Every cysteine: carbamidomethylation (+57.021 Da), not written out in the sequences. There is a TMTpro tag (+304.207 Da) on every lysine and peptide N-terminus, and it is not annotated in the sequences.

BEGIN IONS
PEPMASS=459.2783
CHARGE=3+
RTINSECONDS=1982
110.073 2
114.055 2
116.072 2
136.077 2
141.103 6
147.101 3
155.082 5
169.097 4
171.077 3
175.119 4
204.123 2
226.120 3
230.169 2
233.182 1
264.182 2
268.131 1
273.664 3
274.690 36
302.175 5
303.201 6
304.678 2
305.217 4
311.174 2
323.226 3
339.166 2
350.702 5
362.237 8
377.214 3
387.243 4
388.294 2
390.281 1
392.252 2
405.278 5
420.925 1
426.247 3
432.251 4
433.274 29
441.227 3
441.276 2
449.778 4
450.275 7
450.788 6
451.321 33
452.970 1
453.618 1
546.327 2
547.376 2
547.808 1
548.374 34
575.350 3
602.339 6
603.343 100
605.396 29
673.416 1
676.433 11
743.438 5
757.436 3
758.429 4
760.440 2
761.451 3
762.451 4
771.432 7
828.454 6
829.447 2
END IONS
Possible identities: {"GSPGPAGPK": "secure, 99%"}
Mass error: +1.0 ppm
Backbone bonds with an ion: 7 of 8
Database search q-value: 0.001
Peak annotations: 451.321 y1, 548.374 y2, 274.690 y2(2+), 605.396 y3, 303.201 y3(2+), 676.433 y4, 387.243 y5(2+), 362.237 b1, 546.327 b3, 603.343 b4, 771.432 b6, 828.454 b7, 575.350 a4, 743.438 a6, 141.103 internal-PA-CO, 155.082 internal-PG, 169.097 internal-PA, 226.120 internal-GPA, 339.166 internal-SPGP, 305.217 tag ion, 829.447 b7 13C

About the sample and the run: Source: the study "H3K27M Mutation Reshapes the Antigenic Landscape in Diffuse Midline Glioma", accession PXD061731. The material is from Homo sapiens. Cell pellets lysed in CHAPS buffer; HLA-I complexes immunoprecipitated with W6/32 on magnetic protein A beads; acid elution, C18 cleanup, stepwise acetonitrile fractions pooled into three pools; nanoLC C18 90-min gradient, Orbitrap Exploris 480 DDA, HCD. Experimental condition: strain: BT245; material: cells; genotype: H3K27M mutant (parental); health: diffuse midline glioma, H3K27-altered; treatment: untreated; medium: tumour stem medium; extract: HLA class I immunoprecipitation (W6/32). Protease used: trypsin. Data were collected with HCD fragmentation on Orbitrap Exploris 480.